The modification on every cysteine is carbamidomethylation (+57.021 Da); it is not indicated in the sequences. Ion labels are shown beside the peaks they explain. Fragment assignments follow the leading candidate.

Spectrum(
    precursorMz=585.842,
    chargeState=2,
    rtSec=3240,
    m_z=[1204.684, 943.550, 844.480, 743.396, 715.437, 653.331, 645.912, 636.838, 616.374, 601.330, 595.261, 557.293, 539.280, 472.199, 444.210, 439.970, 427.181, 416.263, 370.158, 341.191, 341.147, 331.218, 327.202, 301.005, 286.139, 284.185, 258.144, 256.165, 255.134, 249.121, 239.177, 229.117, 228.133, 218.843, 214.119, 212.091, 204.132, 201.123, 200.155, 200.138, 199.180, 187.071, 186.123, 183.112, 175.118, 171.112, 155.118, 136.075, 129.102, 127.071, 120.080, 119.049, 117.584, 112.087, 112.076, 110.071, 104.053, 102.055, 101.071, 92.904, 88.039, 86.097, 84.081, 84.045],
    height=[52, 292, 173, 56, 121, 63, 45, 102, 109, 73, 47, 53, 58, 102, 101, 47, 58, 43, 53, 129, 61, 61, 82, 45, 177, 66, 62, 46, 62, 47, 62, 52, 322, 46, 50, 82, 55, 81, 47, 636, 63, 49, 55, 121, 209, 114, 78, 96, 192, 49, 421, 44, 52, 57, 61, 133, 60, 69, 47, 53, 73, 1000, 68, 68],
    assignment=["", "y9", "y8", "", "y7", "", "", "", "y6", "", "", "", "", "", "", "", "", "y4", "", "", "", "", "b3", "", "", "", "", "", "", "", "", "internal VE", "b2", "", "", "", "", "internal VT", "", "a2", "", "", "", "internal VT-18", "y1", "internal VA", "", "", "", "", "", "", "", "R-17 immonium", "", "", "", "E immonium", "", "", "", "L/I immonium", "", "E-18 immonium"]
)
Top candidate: NIVEVTVAVAR [99%]
Molecular formula: C51H91N15O16
Theoretical neutral mass: 1169.6768 Da
Bond coverage: 6 of 10
Taxon: Nitrospira moscoviensis
Observed mass: 1169.669 Da
Stretches of unproven order: N1-I2, T6-V7, A8-A10

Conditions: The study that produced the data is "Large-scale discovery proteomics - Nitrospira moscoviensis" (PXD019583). Species of origin: Nitrospira moscoviensis. Conditions of this sample: run type: fraction series; strain: M-1; genome: NZ_CP011801.1; material: cells; medium: NOB mineral salts medium with nitrite; setting: membrane bioreactor, steady state; extract: soluble protein fraction, high pH reversed-phase fractionated; fraction: high pH fraction 8. Protease used: trypsin. The data come from Q Exactive.